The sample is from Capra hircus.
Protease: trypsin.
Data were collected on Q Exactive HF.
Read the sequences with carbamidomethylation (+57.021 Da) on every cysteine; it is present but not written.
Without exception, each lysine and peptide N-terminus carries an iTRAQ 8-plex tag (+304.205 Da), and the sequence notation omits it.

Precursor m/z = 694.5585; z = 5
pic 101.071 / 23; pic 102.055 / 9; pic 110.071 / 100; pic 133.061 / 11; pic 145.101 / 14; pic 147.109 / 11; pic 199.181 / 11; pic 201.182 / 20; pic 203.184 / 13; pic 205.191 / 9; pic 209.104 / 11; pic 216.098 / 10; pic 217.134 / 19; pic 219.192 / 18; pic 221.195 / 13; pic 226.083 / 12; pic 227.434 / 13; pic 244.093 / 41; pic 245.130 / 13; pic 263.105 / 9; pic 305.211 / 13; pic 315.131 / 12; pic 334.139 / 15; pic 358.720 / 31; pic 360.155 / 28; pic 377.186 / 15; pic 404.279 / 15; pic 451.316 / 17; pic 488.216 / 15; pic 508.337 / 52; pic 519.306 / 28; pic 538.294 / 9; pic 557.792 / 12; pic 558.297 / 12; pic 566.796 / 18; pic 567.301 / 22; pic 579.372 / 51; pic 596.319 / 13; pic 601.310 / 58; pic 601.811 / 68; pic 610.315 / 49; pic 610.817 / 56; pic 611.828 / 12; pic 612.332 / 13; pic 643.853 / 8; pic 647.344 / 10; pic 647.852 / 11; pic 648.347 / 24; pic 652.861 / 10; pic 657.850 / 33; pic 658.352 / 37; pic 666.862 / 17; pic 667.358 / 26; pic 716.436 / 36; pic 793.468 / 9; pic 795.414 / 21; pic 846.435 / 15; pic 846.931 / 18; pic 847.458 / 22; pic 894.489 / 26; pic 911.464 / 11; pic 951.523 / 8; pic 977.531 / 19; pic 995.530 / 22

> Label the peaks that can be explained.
{"101.071": "imm Q", "102.055": "imm E", "110.071": "imm H", "209.104": "internal HA", "216.098": "internal DQ-CO", "217.134": "internal PF-CO", "244.093": "internal DQ", "245.130": "internal PF", "305.211": "intact tag", "315.131": "internal NEA", "334.139": "internal AFD", "358.720": "y4 2+", "360.155": "internal PFD", "404.279": "b1", "451.316": "y1", "508.337": "y2", "519.306": "b2", "538.294": "y7 2+", "557.792": "b7-H2O 2+", "558.297": "b7-H2O 2+ 13C", "566.796": "b7 2+", "567.301": "b7 2+ 13C", "579.372": "y3", "601.310": "b8-H2O 2+", "601.811": "b8-H2O 2+ 13C", "610.315": "b8 2+", "610.817": "b8 2+ 13C", "611.828": "y8 2+", "612.332": "y8 2+ 13C", "647.344": "y9 2+", "648.347": "b3", "657.850": "b9-H2O 2+", "658.352": "b9-H2O 2+ 13C", "666.862": "b9 2+", "667.358": "b9 2+ 13C", "716.436": "y4", "795.414": "b4", "846.435": "b12 2+", "846.931": "b12 2+ 13C", "894.489": "b5", "977.531": "b6-H2O", "995.530": "b6"}

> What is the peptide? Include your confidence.
VDEFVTHSLPFDQINEAFDLMHAGK
Match probability: 99%

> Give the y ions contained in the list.
y1, y2, y3, y4, y7, y8 and y9.

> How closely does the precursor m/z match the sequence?
Error in ppm: -2.4 (calculated m/z 694.5602).

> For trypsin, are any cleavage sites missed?
Zero.

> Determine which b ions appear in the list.
b1, b2, b3, b4, b5, b6, b7, b8, b9 and b12.